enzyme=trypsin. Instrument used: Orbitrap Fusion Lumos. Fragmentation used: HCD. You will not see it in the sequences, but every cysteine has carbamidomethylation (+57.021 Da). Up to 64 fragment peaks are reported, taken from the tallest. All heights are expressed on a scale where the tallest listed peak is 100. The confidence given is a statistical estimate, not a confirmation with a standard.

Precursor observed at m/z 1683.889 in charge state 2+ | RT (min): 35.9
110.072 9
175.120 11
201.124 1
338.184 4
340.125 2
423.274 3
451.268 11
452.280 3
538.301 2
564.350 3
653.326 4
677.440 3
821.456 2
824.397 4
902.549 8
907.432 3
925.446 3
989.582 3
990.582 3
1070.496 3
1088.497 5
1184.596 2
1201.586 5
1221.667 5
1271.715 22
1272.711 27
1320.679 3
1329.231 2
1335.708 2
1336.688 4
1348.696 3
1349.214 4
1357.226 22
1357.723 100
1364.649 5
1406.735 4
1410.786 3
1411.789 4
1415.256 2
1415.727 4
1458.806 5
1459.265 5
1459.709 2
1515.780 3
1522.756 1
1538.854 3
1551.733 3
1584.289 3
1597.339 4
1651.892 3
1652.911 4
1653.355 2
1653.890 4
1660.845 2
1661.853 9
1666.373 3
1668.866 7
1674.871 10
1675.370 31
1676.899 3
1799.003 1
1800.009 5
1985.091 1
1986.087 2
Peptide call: SLLHSN(+0.98)GNTYLYWFLQRPGQSPQLLIYR as its M+1 isotope (prob. 90%)
PTMs: deamidation on N6; Elemental formula: C157H233N41O42; Explained intensity: 77%; Cleavages seen: 16 of 27
Assigned peaks:
H immonium	110.072
y1	175.120
b2	201.124
y2	338.184
internal HSN(+0.98)	340.125
a4	423.274
b4	451.268
b5	538.301
y4	564.350
b6	653.326
y5	677.440
b8	824.397
y7	902.549
b9-H2O	907.432
b9	925.446
y8	989.582
y8 M+1	990.582
b10-H2O	1070.496
b10	1088.497
b11	1201.586
y11	1271.715
y11 M+1	1272.711
y22-NH3++	1348.696
y22++	1357.226
y22++ M+1	1357.723
b12	1364.649
y12-NH3	1410.786
y12-NH3 M+1	1411.789
y13-NH3	1538.854
prec-NH3++	1674.871
prec-NH3++ M+1	1675.370
y15-NH3	1799.003
y15-NH3 M+1	1800.009
y16-NH3	1985.091
y16-NH3 M+1	1986.087